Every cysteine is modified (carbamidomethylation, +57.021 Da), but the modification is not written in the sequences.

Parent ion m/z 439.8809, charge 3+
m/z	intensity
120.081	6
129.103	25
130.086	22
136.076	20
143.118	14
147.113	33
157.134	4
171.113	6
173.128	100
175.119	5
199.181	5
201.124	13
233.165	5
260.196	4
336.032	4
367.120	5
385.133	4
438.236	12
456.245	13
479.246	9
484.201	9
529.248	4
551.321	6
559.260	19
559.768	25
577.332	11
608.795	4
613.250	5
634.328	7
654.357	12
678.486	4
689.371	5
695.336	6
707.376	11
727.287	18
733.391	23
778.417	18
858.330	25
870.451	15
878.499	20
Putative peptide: TVCSHVENMIK (99%)
Molecular formula: C54H92N16O18S2; Error: -0.6 ppm; Cleavages seen: 8 of 10; Order not shown by the fragments: E7-M9
Fragment assignments: a2 (173.128) | y1 (147.113) | y1-18 (129.103) | y6 (733.391) | y1-17 (130.086) | y9^2 (559.260) | y7 (870.451) | b2 (201.124) | internal-VCSH (484.201) | y8^2 (479.246) | y5 (634.328) | y10^2 (608.795) | y2 (260.196)

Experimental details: Species listed for the study: Spodoptera frugiperda and Trichoplusia ni. Experimental condition: strain: High Five; material: cells; extract: tryptic peptides, high pH reversed-phase prefractionated; method: MaxQuant Andromeda peak list, HCD FTMS. Proteolysis: trypsin. Charge deconvolution was applied to those fragments whose charge was readable.